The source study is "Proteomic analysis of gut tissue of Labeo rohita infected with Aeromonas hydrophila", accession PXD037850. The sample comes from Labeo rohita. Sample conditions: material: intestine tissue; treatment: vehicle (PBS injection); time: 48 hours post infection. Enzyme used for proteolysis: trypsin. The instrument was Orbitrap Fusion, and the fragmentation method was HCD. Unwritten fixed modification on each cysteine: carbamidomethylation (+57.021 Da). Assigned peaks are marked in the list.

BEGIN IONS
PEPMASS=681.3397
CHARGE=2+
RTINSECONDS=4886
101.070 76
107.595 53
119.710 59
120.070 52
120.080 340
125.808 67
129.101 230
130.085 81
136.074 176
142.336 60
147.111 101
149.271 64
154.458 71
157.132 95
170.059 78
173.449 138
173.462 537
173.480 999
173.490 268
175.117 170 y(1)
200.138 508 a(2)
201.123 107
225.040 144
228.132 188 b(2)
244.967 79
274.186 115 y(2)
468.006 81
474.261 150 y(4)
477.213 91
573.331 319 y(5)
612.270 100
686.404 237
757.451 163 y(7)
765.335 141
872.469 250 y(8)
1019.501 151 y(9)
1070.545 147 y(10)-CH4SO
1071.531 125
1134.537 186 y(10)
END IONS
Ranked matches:
#1 NLDM[Oxidation]DAIVAEVR (high, 99%)
Modifications: oxidation on M4
Molecular formula: C56H96N16O21S
Precursor mass error: -0.6 ppm
Share of listed intensity explained: 34%
Bonds covered: 8 of 11
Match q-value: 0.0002
Neutral mass: 1360.665 Da
Order not fixed by the main ion series: N1-L2, A6-I7, A9-E10